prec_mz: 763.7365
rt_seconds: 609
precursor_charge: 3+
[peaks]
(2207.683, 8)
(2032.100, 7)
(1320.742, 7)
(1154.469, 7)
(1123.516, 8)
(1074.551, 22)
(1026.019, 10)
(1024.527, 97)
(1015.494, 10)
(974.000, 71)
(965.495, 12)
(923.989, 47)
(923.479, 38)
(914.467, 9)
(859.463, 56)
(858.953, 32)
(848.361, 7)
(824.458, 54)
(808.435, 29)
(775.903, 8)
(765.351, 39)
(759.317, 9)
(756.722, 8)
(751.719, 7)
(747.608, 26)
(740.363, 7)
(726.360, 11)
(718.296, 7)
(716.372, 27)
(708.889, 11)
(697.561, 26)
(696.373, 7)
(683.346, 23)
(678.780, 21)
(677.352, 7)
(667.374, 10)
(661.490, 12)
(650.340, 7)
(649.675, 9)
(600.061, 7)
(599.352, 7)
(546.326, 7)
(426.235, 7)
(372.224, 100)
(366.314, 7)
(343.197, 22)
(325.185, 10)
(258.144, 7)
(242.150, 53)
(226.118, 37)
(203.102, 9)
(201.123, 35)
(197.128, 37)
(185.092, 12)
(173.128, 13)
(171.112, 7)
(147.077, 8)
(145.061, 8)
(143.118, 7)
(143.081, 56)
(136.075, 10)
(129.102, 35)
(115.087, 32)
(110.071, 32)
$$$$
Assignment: AAVTTETAQHAQGAKPQVQPQK, probability 0.90
Modifications: none
Elemental formula: C97H161N31O33
Precursor error: +0.2 ppm
Bond coverage: 10 of 21
Organism: Homo sapiens
Precursor neutral mass: 2288.188 Da
Order not shown by the fragments: A8-Q9, H10-K15, P16-Q17, V18-Q19, P20-K22
Marked peaks:
y_3 +PQK 372.22
y_5 +VQ 599.35
y_7 +PQ 824.46
y_13++ 708.89
y_15++ +AQ 808.44
y_16++ +T 858.95
y_17++ +E 923.48
y_18++ +T 974.00
y_19++ +T 1024.53
y_20+++ +V 716.37
b_2 +AA 143.08
b_3 +V 242.15
b_4 +T 343.20
y_1-H2O 129.10
y_2-NH3 258.14
y_17-H2O++ 914.47
y_18-NH3++ 965.50
b_4-H2O 325.19
b_5-H2O 426.24
a_2 115.09
internal-AV-CO 143.12
internal-AV 171.11
internal-VT-CO 173.13
internal-TT-H2O 185.09
internal-VT 201.12
internal-TT 203.10
internal-PQ 226.12
imm H 110.07
y_17++ M+1 923.99

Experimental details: Sample organism: Homo sapiens. Note that fragmentation was by HCD.